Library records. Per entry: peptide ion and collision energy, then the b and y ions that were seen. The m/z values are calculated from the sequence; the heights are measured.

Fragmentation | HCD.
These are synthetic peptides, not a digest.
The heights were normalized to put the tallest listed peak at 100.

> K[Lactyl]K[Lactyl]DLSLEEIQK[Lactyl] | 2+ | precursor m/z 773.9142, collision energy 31
219.134 [3] "y1"
347.193 [11] "y2"
401.239 [81] "b2"
516.266 [100] "b3"
589.319 [1] "y4"
600.822 [1] "b9++"
629.350 [29] "b4"
673.856 [7] "y10++"
716.383 [18] "b5"
718.362 [21] "y5"
829.467 [1] "b6"
831.446 [24] "y6"
918.478 [48] "y7"
958.509 [8] "b7"
1031.562 [37] "y8"
1146.589 [93] "y9"
1328.694 [10] "b10"
1346.705 [25] "y10"

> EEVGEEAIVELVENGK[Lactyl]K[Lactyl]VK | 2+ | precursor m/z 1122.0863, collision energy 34
147.113 [20] "y1"
246.181 [12] "y2"
259.092 [96] "b2"
358.161 [17] "b3"
415.182 [36] "b4"
446.297 [77] "y3"
544.225 [16] "b5"
646.413 [31] "y4"
673.268 [11] "b6"
703.435 [57] "y5"
744.305 [43] "b7"
817.478 [65] "y6"
857.389 [17] "b8"
946.520 [75] "y7"
956.457 [5] "b9"
1045.589 [74] "y8"
1085.500 [6] "b10"
1158.673 [43] "y9"
1287.715 [81] "y10"
1386.784 [100] "y11"
1499.868 [33] "y12"
1570.905 [18] "y13"
1699.948 [9] "y14"

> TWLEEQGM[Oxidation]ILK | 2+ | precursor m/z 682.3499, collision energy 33
147.113 [28] "y1"
260.197 [7] "y2"
288.134 [100] "b2"
373.281 [7] "y3"
401.218 [9] "b3"
520.316 [6] "y4"
530.261 [2] "b4"
577.338 [14] "y5"
705.396 [13] "y6"
834.439 [23] "y7"
963.482 [43] "y8"
1076.566 [64] "y9"

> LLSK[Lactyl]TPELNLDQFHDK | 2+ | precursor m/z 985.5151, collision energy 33
147.113 [19] "y1"
227.175 [24] "b2"
262.140 [6] "y2"
314.207 [8] "b3"
399.199 [19] "y3"
546.267 [12] "y4"
615.371 [4] "b5"
674.326 [20] "y5"
678.333 [10] "y11++"
728.857 [4] "y12++"
789.353 [21] "y6"
902.437 [11] "y7"
1016.480 [21] "y8"
1129.564 [21] "y9"
1258.606 [8] "y10"
1355.659 [100] "y11"
1456.707 [17] "y12"
1743.855 [7] "y14"

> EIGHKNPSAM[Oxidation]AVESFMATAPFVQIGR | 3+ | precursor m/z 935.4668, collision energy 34
175.119 [45] "y1"
232.140 [9] "y2"
300.155 [9] "b3"
345.224 [8] "y3"
408.740 [9] "y7++"
473.283 [9] "y4"
816.473 [100] "y7"
887.510 [20] "y8"
988.557 [39] "y9"
1059.595 [24] "y10"

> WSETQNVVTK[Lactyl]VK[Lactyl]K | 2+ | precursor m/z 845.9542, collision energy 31
147.113 [70] "y1"
274.119 [30] "b2"
347.229 [100] "y2"
403.161 [34] "b3"
446.297 [52] "y3"
504.209 [7] "b4"
632.267 [17] "b5"
644.877 [6] "y10++"
646.413 [31] "y4"
709.398 [1] "y11++"
747.461 [80] "y5"
772.901 [5] "b12++"
944.447 [4] "b8"
945.598 [29] "y7"
1059.641 [66] "y8"
1187.699 [27] "y9"
1288.747 [26] "y10"
1417.790 [6] "y11"
1504.822 [15] "y12"
1544.796 [4] "b12"

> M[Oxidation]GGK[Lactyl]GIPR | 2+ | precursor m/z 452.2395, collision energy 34
175.119 [38] "y1"
205.064 [15] "b2"
262.086 [4] "b3"
272.172 [90] "y2"
321.700 [4] "y5++"
350.211 [1] "y6++"
365.184 [1] "b7++"
378.722 [1] "y7++"
385.256 [13] "y3"
442.277 [100] "y4"
462.202 [2] "b4"
519.223 [3] "b5"
642.393 [23] "y5"
699.415 [29] "y6"
756.436 [44] "y7"

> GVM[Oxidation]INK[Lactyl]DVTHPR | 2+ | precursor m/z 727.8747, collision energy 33
157.097 [26] "b2"
175.119 [20] "y1"
272.172 [81] "y2"
304.133 [76] "b3"
409.231 [35] "y3"
417.217 [3] "b4"
510.278 [26] "y4"
519.770 [9] "y8++"
531.260 [3] "b5"
609.347 [33] "y5"
649.830 [17] "y10++"
724.374 [57] "y6"
731.376 [3] "b6"
924.490 [41] "y7"
1038.533 [100] "y8"
1151.617 [61] "y9"
1183.578 [5] "b10"
1298.652 [4] "y10"

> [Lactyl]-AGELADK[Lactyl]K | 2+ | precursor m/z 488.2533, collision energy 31
144.066 [52] "b1"
147.113 [84] "y1"
201.087 [60] "b2"
267.150 [5] "y4++"
323.692 [3] "y5++"
330.130 [52] "b3"
347.229 [100] "y2"
388.213 [7] "y6++"
416.724 [3] "y7++"
443.214 [26] "b4"
462.256 [58] "y3"
533.293 [97] "y4"
629.278 [1] "b6"
646.377 [76] "y5"
775.420 [18] "y6"
832.441 [31] "y7"

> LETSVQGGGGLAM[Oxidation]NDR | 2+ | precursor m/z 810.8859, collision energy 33
175.119 [30] "y1"
243.134 [70] "b2"
290.146 [7] "y2"
344.182 [20] "b3"
404.189 [11] "y3"
431.214 [10] "b4"
530.282 [6] "b5"
546.249 [4] "y11++"
551.224 [11] "y4"
595.783 [2] "y12++"
622.261 [20] "y5"
715.362 [2] "b7"
735.345 [6] "y6"
792.367 [9] "y7"
849.388 [15] "y8"
906.410 [23] "y9"
963.431 [100] "y10"
1091.490 [65] "y11"
1190.558 [12] "y12"
1277.590 [12] "y13"
1378.638 [9] "y14"

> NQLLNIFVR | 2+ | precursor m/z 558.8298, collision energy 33
175.119 [34] "y1"
243.109 [63] "b2"
274.187 [8] "y2"
356.193 [24] "b3"
421.256 [20] "y3"
534.340 [16] "y4"
648.383 [58] "y5"
696.404 [6] "b6"
761.467 [100] "y6"
874.551 [95] "y7"
942.541 [5] "b8"
1002.609 [2] "y8"